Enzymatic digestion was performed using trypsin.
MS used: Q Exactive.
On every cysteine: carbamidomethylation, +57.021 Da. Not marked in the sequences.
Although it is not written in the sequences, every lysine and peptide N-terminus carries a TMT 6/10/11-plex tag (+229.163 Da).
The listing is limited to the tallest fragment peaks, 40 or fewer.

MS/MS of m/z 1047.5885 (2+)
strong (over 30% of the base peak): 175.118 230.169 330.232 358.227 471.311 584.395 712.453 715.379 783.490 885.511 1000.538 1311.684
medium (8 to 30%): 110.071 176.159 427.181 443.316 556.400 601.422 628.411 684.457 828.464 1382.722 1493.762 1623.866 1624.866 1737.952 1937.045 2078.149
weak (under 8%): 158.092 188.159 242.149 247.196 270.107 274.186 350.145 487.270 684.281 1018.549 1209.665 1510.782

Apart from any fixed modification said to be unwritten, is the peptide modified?
None to report.

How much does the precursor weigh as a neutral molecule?
2093.162 Da, calculated as (m/z − 1.00728) × 2.

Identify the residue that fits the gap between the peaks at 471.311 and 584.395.
The gap equals 113.084 and corresponds to leucine or isoleucine (L/I), which has a residue mass of 113.084.

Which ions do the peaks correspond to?
175.118 [y1]; 274.186 [y2]; 628.411 [y5]; 885.511 [y8]; 1000.538 [y9]; 1311.684 [y12]; 1382.722 [y13]; 1510.782 [y14]; 1623.866 [y15]; 358.227 [b1]; 471.311 [b2]; 584.395 [b3]; 712.453 [b4]; 783.490 [b5]; 1209.665 [b9]; 158.092 [y1-NH3]; 1493.762 [y14-NH3]; 330.232 [a1]; 443.316 [a2]; 556.400 [a3]; 684.457 [a4]; 242.149 [int. LQ]; 427.181 [int. PVDD]; 230.169 [cleaved tag]

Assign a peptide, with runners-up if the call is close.
QLLQAPVDDAGEILQVR
How sure: almost certain

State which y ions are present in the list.
y1, y2, y5, y8, y9, y12, y13, y14 and y15.

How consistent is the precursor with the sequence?
That is an error of -2.8 ppm, since the calculated m/z is 1047.5915.